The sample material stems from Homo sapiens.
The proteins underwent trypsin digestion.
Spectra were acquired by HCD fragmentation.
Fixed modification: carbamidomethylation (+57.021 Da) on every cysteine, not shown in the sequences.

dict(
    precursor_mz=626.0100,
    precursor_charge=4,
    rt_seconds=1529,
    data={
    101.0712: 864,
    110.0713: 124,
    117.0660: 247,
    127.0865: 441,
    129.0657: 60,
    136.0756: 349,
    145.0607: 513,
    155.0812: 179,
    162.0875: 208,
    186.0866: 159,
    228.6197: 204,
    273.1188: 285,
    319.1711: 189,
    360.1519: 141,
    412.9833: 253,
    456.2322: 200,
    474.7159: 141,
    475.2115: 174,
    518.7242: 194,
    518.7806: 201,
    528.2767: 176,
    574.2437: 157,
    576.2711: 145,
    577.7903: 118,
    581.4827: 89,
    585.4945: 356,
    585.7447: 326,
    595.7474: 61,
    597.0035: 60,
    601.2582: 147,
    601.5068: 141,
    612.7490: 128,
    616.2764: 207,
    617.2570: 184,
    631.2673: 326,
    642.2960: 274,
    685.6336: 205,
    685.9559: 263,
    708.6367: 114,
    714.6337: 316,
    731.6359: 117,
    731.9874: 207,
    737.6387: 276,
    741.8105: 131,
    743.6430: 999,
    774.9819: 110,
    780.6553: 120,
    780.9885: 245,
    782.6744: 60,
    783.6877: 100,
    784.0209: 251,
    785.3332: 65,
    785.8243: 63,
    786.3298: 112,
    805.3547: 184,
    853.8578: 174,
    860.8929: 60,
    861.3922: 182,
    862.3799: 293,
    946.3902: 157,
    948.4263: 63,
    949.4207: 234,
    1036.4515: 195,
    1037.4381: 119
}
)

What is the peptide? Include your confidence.
SGQSSYGQHSSGSSQSSGYGQ(deam)HGSR
Conf.: 0.99

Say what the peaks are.
101.07	imm Q
110.07	imm H
117.07	a2
136.08	imm Y
145.06	b2
186.09	internal GQ
228.62	y4^2+
273.12	b3
319.17	y3
360.15	b4
456.23	y4
475.21	y9^2+
518.72	y10^2+
574.24	y11-NH3^2+
617.26	y12-H2O^2+
631.27	y19^3+
642.30	y6
685.63	y20^3+
714.63	y21^3+
741.81	y15^2+
743.64	y22^3+
785.33	y16^2+
786.33	y23^3+
805.35	y7
853.86	y17^2+
862.38	y8
946.39	y19^2+
949.42	y9
1036.45	y10

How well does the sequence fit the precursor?
Calculation gives m/z 626.0132, hence an error of -5.1 ppm.

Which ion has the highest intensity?
It is y22^3+ at m/z 743.6430: the last 22 residues (SSYGQHSSGSSQSSGYGQHGSR), charge 3+.

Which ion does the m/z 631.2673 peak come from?
The peak at m/z 631.2673 belongs to y19^3+, i.e. the last 19 residues (GQHSSGSSQSSGYGQHGSR), charge 3+.

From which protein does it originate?
Filaggrin-2 (FLG2, Q5D862), residues 613 to 637.